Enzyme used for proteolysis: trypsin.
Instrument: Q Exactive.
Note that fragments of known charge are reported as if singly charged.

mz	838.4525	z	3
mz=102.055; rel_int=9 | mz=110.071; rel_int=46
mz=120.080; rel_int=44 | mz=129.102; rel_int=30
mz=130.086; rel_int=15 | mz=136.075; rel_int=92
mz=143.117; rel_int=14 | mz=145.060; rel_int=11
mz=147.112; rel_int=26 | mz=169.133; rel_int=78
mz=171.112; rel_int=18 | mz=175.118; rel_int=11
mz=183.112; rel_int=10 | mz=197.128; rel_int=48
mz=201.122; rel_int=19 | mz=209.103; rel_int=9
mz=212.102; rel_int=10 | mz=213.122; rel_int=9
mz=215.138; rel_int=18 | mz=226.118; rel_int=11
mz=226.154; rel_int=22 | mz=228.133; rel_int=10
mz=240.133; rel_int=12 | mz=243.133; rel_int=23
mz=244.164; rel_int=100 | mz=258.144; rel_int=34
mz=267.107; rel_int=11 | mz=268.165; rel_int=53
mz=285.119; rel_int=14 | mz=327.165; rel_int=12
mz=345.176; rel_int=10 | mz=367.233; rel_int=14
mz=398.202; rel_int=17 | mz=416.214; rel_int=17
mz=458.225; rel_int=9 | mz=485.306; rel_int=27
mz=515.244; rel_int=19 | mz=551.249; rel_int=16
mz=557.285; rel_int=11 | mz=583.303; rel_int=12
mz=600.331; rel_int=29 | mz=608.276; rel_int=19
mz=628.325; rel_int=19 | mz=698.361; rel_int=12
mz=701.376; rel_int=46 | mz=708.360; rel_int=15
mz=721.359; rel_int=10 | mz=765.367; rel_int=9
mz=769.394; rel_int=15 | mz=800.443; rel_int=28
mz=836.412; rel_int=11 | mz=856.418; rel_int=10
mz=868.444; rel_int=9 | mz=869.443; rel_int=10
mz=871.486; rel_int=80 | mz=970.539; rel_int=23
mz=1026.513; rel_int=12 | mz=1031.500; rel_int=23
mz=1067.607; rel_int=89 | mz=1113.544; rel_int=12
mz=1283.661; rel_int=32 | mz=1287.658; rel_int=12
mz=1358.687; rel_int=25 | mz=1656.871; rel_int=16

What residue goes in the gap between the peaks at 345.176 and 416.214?
Gap of 71.038 observed, consistent with residue mass 71.037 for alanine (A).

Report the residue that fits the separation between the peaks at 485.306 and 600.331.
The spacing comes out at 115.025. That corresponds to aspartate (D), residue mass 115.027.

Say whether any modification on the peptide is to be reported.
Nope.

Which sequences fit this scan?
SGLSAVNYLHALGYPVAVTDAGLPK, almost certain

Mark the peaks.
- 110.071: immonium H
- 129.102: y1-H2O
- 130.086: y1-NH3
- 136.075: immonium Y
- 143.117: internal GL-CO
- 145.060: b2
- 147.112: y1
- 169.133: internal PV-CO
- 171.112: internal GL
- 183.112: internal LS-H2O
- 197.128: internal PV
- 201.122: internal LS
- 209.103: internal HA
- 226.154: y2-H2O
- 240.133: b3-H2O
- 244.164: y2
- 258.144: b3
- 268.165: internal PVA
- 327.165: b4-H2O
- 345.176: b4
- 367.233: internal PVAV
- 398.202: b5-H2O
- 416.214: b5
- 485.306: y5
- 557.285: b11 2+
- 583.303: y6-NH3
- 600.331: y6
- 701.376: y7
- 800.443: y8
- 871.486: y9
- 1067.607: y11
- 1283.661: b13